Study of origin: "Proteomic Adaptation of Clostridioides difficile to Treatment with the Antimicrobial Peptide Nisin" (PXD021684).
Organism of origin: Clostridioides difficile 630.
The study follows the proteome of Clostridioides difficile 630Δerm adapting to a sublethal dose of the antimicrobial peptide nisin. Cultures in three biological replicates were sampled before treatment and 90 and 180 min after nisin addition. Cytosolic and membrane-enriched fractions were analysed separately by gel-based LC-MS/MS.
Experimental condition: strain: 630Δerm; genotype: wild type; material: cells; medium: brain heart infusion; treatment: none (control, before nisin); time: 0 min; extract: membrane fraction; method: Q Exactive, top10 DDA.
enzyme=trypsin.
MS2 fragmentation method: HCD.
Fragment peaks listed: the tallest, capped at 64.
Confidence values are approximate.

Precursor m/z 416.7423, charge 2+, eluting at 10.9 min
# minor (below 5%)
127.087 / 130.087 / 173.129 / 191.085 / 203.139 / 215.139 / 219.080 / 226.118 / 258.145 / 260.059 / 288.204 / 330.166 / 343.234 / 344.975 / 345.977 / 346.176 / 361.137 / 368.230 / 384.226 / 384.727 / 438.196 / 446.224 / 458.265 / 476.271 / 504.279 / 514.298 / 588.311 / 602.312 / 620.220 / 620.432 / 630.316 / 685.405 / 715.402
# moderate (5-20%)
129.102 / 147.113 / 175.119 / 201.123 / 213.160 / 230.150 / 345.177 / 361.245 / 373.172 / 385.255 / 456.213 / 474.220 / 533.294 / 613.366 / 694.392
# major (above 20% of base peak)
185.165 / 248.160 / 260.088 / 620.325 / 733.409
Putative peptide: VISGDITK (prob. 0.99)
Formula: C36H65N9O13
Calculated monoisotopic mass: 831.4702 Da
Error: -0.2 ppm
Protein: Ion-translocating oxidoreductase complex subunit B (rnfB, Q18B01)
Protein positions: 259-266
Species: Clostridioides difficile
Neutral mass: 831.470 Da
Marked peaks: y1-H2O (129.10); y1-NH3 (130.09); y1 (147.11); internal IS-CO (173.13); a2 (185.17); internal IS (201.12); b2 (213.16); internal IT (215.14); y2-H2O (230.15); y2 (248.16); y5-H2O^2+ (258.15); internal SGD (260.09); internal DIT (330.17); y3-H2O (343.23); y3 (361.25); internal ISGD (373.17); y4-H2O (458.27); y4 (476.27); y5 (533.29); y6-H2O (602.31); y6 (620.33); y7-H2O (715.40); y7 (733.41)